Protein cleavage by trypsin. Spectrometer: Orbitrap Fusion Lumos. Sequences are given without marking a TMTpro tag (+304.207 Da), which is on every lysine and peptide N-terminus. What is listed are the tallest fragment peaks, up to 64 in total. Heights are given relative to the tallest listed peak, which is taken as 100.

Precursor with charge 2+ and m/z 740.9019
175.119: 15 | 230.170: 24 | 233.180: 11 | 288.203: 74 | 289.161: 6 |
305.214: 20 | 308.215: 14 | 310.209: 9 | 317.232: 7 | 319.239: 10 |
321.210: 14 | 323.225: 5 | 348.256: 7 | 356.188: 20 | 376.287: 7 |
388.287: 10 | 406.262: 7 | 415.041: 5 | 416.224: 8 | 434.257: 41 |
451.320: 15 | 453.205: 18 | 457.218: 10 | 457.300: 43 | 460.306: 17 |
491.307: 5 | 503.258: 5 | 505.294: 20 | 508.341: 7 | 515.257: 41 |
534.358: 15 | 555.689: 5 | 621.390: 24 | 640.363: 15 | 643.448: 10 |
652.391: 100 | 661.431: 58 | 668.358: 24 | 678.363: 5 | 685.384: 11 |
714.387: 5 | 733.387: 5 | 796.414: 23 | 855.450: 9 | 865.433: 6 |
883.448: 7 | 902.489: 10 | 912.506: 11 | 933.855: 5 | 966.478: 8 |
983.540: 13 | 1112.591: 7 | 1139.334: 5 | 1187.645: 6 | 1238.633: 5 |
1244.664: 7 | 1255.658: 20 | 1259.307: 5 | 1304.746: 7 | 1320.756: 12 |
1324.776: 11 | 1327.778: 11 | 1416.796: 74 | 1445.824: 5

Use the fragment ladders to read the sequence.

The precursor is at m/z 740.9019, its charge is 2+, and its neutral mass is 1479.789 Da.

The b ions, taken from the N-terminus, build up from a proton (1.007):
b1 434.257: +433.250 = E with the terminal +304.21
b2 505.294: +71.037 = A
b3 668.358: +163.064 = Y
b4 796.414: +128.056 = Q
b5 883.448: +87.034 = S
MH+ less water exceeds the last b ion by 579.34, corresponding to a gap that may be K(+304.21) + M(+15.99) (this step gives no order)

That gives EAYQS[579.34 Da]; these steps do not settle the rest.

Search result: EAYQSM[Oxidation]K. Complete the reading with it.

Gap 579.34 -> M[Oxidation]K[TMTpro] (579.338)
Its calculated mass is 1479.789 Da, and the precursor gives 1479.789.

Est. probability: 98%
Fragment ions: {"tag ion": 305.214, "a1": 406.262, "b1": 434.257, "y1": 451.320, "b2": 505.294, "y2-CH4SO": 534.358, "y3-CH4SO": 621.390, "a3": 640.363, "b3": 668.358, "y3": 685.384, "b4": 796.414, "a5": 855.450, "b5-H2O": 865.433, "b5": 883.448, "y5-CH4SO": 912.506, "b6-CH4SO": 966.478}